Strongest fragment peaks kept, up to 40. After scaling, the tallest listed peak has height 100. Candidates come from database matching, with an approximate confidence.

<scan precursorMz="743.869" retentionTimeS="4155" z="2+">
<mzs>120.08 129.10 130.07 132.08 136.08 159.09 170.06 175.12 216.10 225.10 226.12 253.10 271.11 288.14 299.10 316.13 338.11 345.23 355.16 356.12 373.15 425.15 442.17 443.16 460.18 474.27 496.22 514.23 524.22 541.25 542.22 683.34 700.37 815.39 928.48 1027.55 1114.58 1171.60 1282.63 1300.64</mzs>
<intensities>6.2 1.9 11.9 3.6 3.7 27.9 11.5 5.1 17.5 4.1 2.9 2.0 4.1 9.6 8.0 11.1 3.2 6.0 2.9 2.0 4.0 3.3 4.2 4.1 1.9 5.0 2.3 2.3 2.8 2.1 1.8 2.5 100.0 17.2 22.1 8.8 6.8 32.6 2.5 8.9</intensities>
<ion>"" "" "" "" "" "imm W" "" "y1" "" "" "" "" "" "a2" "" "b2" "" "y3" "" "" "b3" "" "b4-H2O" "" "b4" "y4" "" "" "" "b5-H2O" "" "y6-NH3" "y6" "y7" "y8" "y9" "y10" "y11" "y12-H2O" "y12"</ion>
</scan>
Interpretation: WEGSVLDPEEGIR
Posterior probability: 99%
Alternatives: n/a
Mods: none
Calculated mass: 1485.7100 Da
Matched intensity: 73%
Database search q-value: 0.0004
Observed mass: 1485.723 Da
Peptide ends: one end was not made by the enzyme
Order not shown by the fragments: P8-E9, G11-I12

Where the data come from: Source organism: Saccharomyces cerevisiae. The study screens AMPylated (and phosphorylated) proteins in yeast mitochondria from wild-type cells and cells lacking the SelO-family AMPylase Fmp40. Percoll-purified mitochondria from both strains were analysed label-free, alongside Trx3-myc pull-downs from both backgrounds. A role for Atp16 serine 29 modification in ATP synthase coupling was then tested with point mutants. Sample conditions: material: mitochondria; genotype: fmp40 deletion; method: Orbitrap Exploris 480, DDA positive mode. Proteins were cut into peptides with trypsin. The spectra were recorded with HCD fragmentation.